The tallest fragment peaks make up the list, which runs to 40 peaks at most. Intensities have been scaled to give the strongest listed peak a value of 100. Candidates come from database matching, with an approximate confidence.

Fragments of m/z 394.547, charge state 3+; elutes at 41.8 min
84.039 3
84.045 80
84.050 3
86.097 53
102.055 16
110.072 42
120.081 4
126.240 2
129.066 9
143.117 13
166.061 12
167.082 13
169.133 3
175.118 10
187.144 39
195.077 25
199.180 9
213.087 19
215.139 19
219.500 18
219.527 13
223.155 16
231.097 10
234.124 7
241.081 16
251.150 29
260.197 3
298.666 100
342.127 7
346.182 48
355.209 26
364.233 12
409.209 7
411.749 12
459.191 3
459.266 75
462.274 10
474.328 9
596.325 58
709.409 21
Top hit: EETLIHIGNR
Est. probability: 99%
Alternatives: none
Bond coverage: 7 of 9
Taxon: Drosophila melanogaster
Measured neutral mass: 1180.619 Da
Fragment matches:
mz,ion
84.045,imm E-18
86.097,imm L/I
102.055,a1
110.072,imm H
175.118,y1
187.144,int. TL-28
215.139,int. TL
223.155,int. IH-28
231.097,a2
241.081,b2-18
251.150,int. IH
298.666,y5^2
342.127,b3-18
346.182,y3
355.209,y6^2
364.233,int. LIH
411.749,y7^2
459.266,y4
462.274,y8^2
596.325,y5
709.409,y6

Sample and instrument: Source species: Drosophila melanogaster. Sample conditions: material: flight muscle. The sample was digested using trypsin. Run on Q Exactive HF, fragmented with HCD.